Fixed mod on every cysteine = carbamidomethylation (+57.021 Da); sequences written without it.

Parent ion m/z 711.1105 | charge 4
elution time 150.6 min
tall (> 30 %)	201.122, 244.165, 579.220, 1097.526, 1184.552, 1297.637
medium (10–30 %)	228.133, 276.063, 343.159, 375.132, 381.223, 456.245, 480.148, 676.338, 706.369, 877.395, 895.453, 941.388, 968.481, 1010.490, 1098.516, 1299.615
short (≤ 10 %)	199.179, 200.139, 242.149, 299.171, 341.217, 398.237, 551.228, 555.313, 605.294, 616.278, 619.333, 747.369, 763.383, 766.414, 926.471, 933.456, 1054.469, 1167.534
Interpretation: GFCDVIQGLVDLNLLSSDENSALHPK
How sure: 90%
Alternative assignments: none found
Mods: only the fixed ones
Chemical formula: C123H197N33O42S
Calculated monoisotopic mass: 2840.4015 Da
Mass error: +4.0 ppm
From protein: AASS (MEDL_1587, A0A8S3PRE3)
Location: 740-765
Ion assignments: 200.139 -> internal-LN-28; 201.122 -> internal-LS; 228.133 -> internal-LN; 242.149 -> internal-IQ; 244.165 -> y2; 276.063 -> internal-CD; 299.171 -> internal-IQG; 341.217 -> internal-VIQ; 343.159 -> internal-DLN; 375.132 -> internal-CDV; 381.223 -> y3; 398.237 -> internal-VIQG; 456.245 -> internal-DVIQ; 480.148 -> b4; 551.228 -> a5; 579.220 -> b5; 766.414 -> y7; 877.395 -> b8; 895.453 -> y8; 926.471 -> y17^2+; 1010.490 -> y9; 1097.526 -> y10; 1167.534 -> y11-17; 1184.552 -> y11; 1297.637 -> y12; 1299.615 -> b24^2+

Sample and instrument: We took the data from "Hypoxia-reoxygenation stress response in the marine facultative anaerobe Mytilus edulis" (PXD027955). The analysed material came from Mytilus edulis. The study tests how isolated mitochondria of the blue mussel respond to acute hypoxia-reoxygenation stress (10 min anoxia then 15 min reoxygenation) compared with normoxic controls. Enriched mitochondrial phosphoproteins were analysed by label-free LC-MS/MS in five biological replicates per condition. Sample details: material: digestive gland mitochondria; extract: phosphoprotein enrichment; treatment: normoxic control. enzyme=trypsin. Instrument used: Q Exactive.